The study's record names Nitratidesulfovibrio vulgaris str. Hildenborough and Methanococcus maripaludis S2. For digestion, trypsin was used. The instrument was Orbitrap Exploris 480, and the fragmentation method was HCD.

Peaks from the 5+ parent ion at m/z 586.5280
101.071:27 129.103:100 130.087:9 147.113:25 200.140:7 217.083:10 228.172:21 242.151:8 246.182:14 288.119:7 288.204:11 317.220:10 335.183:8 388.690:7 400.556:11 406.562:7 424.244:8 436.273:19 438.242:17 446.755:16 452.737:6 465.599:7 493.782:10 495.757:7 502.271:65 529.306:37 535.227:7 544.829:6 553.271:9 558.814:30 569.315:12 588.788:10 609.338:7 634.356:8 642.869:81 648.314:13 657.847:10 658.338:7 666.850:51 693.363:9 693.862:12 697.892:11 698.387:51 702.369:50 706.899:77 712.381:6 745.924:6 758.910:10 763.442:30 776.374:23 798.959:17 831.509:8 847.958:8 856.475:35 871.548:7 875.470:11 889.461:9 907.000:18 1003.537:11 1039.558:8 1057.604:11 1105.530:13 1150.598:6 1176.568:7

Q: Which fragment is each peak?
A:
147.113: y1 +K
246.182: y2 +V
317.220: y3 +A
436.273: y8++
493.782: y9++ +D
1057.604: y10 +A
529.306: y10++
642.869: y12++ +NL
706.899: y13++ +Q
763.442: y14++ +L
798.959: y15++ +A
856.475: y16++ +D
907.000: y17++ +T
228.172: b2 +VK
875.470: b9
438.242: b9++
1003.537: b10 +Q
502.271: b10++
335.183: b10+++
558.814: b11++ +L
609.338: b12++ +T
406.562: b12+++
666.850: b13++ +D
702.369: b14++ +A
758.910: b15++ +L
129.103: y1-H2O
130.087: y1-NH3
634.356: y12-NH3++
697.892: y13-H2O++
698.387: y13-NH3++
847.958: y16-NH3++
657.847: b13-H2O++
658.338: b13-NH3++
693.363: b14-H2O++
693.862: b14-NH3++
217.083: TD internal
242.151: IQ internal
288.119: TDA internal
535.227: PGHGGE internal
101.071: immonium Q

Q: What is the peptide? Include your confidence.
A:
1) VKPGHGGEIQLTDALQNLADDRGLLAVK (firm, 99%)

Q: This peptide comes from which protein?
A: UTP--glucose-1-phosphate uridylyltransferase (galU, Q72CK0, Nitratidesulfovibrio vulgaris), residues 221 to 248.

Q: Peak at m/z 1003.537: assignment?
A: The ion b10 accounts for m/z 1003.537: the first 10 residues (VKPGHGGEIQ), charge 1+.

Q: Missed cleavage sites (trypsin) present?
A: Missed cleavages: 1; C-terminal to R22.

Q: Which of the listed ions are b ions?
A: b2, b9, b10, b11, b12, b13, b14 and b15.